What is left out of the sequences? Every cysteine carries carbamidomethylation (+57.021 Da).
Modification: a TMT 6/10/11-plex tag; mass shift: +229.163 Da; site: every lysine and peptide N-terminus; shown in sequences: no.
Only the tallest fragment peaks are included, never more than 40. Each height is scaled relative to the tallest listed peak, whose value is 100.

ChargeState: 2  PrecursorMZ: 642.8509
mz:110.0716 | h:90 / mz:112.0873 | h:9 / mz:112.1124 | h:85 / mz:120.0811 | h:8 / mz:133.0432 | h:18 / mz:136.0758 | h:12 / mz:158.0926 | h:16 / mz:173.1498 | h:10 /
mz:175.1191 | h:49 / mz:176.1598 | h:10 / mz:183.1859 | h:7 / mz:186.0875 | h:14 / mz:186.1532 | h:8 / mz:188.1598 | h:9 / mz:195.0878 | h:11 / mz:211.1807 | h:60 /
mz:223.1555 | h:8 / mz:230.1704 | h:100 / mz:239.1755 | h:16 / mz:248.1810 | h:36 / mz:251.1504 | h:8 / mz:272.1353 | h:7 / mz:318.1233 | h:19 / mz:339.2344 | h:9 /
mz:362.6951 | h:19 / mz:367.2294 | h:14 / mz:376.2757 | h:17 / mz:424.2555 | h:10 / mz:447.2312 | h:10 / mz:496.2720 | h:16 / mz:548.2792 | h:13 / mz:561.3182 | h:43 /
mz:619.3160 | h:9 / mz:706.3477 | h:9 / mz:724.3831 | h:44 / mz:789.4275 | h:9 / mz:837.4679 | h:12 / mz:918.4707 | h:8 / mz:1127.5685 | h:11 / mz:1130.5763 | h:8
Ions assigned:
- 175.1191: y1
- 561.3182: y4
- 789.4275: y6
- 918.4707: y7
- 367.2294: b1
- 496.2720: b2
- 724.3831: b4
- 362.6951: b4(2+)
- 837.4679: b5
- 158.0926: y1-NH3
- 318.1233: y2-NH3
- 339.2344: a1
- 110.0716: Imm-H
- 112.0873: Imm-R-NH3
- 133.0432: Imm-C(cam)
- 230.1704: whole tag
Peptide call: HELDLICR (confidence 95%)
PTMs: only the fixed ones
Backbone bonds with an ion: 5 of 7
Protein match: Serine/threonine-protein phosphatase (Q8MX29)
Residues: 237-244

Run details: The specimen is from Plasmodium falciparum. Live parasite cells treated with SC83288 dose series or DMSO, heat challenged, soluble proteins digested, TMT labelled (DMSO TMT131, highest dose TMT126), pooled, high-pH reversed-phase fractionated into 20 fractions, analysed on Q Exactive. Experimental condition: run type: fraction series; material: live cells; treatment: SC83288 dose series and vehicle (DMSO); thermal challenge temperature: 37 °C; TMT channels: 10-point SC83288 concentration range and DMSO; fraction: 8. For digestion, trypsin was used. MS instrument: Q Exactive | fragmentation: HCD.